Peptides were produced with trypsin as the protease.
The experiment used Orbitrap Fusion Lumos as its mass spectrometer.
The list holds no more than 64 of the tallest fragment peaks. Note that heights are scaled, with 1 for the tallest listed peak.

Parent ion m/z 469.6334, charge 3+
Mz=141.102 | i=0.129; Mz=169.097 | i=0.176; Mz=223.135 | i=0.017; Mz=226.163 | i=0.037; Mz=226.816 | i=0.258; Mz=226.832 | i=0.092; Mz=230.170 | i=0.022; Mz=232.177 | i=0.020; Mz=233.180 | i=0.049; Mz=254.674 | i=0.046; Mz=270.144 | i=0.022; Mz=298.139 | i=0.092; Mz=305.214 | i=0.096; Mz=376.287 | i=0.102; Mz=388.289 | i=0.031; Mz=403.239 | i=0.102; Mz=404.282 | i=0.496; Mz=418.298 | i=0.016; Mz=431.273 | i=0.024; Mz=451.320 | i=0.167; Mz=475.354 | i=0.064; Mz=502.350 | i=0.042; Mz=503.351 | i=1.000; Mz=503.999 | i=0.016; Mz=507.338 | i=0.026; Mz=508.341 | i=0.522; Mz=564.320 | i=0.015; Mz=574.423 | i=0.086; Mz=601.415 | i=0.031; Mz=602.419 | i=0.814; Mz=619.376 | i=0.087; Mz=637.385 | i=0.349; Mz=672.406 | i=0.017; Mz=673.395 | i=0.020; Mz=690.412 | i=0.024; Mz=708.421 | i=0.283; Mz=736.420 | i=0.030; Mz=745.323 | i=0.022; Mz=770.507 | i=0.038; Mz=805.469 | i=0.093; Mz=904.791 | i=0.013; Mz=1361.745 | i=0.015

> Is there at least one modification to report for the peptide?
Yes - a TMTpro tag on the N-terminus and a TMTpro tag on K8.

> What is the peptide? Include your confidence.
[+304.2071]-VVVPAEGK[+304.2071] [99%]

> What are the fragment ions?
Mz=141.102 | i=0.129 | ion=int. PA-CO; Mz=169.097 | i=0.176 | ion=int. PA; Mz=223.135 | i=0.017 | ion=unknown; Mz=226.163 | i=0.037 | ion=y1++; Mz=226.816 | i=0.258 | ion=unknown; Mz=226.832 | i=0.092 | ion=unknown; Mz=230.170 | i=0.022 | ion=unknown; Mz=232.177 | i=0.020 | ion=unknown; Mz=233.180 | i=0.049 | ion=unknown; Mz=254.674 | i=0.046 | ion=y2++; Mz=270.144 | i=0.022 | ion=unknown; Mz=298.139 | i=0.092 | ion=int. PAE; Mz=305.214 | i=0.096 | ion=intact tag; Mz=376.287 | i=0.102 | ion=a1; Mz=388.289 | i=0.031 | ion=unknown; Mz=403.239 | i=0.102 | ion=y5++; Mz=404.282 | i=0.496 | ion=b1; Mz=418.298 | i=0.016 | ion=unknown; Mz=431.273 | i=0.024 | ion=unknown; Mz=451.320 | i=0.167 | ion=y1; Mz=475.354 | i=0.064 | ion=a2; Mz=502.350 | i=0.042 | ion=unknown; Mz=503.351 | i=1.000 | ion=b2; Mz=503.999 | i=0.016 | ion=unknown; Mz=507.338 | i=0.026 | ion=unknown; Mz=508.341 | i=0.522 | ion=y2; Mz=564.320 | i=0.015 | ion=unknown; Mz=574.423 | i=0.086 | ion=a3; Mz=601.415 | i=0.031 | ion=unknown; Mz=602.419 | i=0.814 | ion=b3; Mz=619.376 | i=0.087 | ion=y3-H2O; Mz=637.385 | i=0.349 | ion=y3; Mz=672.406 | i=0.017 | ion=unknown; Mz=673.395 | i=0.020 | ion=unknown; Mz=690.412 | i=0.024 | ion=y4-H2O; Mz=708.421 | i=0.283 | ion=y4; Mz=736.420 | i=0.030 | ion=unknown; Mz=745.323 | i=0.022 | ion=unknown; Mz=770.507 | i=0.038 | ion=b5; Mz=805.469 | i=0.093 | ion=y5; Mz=904.791 | i=0.013 | ion=unknown; Mz=1361.745 | i=0.015 | ion=unknown